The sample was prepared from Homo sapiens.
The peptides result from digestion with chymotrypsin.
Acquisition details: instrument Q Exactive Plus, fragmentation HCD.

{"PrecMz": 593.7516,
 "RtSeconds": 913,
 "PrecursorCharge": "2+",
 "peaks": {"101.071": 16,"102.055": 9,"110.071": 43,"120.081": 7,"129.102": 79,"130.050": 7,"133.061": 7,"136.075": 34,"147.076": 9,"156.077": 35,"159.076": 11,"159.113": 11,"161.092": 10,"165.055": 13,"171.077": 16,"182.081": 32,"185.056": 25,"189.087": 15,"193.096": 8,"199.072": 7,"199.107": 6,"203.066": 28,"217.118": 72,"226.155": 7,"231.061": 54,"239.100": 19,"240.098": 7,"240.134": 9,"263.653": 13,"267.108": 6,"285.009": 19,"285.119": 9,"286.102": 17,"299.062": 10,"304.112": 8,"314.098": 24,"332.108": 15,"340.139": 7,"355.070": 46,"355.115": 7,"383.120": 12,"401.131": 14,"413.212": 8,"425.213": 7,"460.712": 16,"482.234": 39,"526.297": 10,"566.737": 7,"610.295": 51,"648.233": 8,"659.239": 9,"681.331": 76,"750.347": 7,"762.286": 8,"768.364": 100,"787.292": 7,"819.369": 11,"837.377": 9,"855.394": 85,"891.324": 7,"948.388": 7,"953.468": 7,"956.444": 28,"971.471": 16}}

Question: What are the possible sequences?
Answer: DDTSSAQSRGY (99%)

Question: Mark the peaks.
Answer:
101.071	imm(Q)
136.075	imm(Y)
159.076	internal SA
161.092	internal TS-CO
171.077	internal TS-H2O
182.081	y1
189.087	internal TS
203.066	a2
231.061	b2
239.100	y2
304.112	a3
314.098	b3-H2O
332.108	b3
401.131	b4-H2O
482.234	y4
610.295	y5
681.331	y6
750.347	y7-H2O
768.364	y7
837.377	y8-H2O
855.394	y8
956.444	y9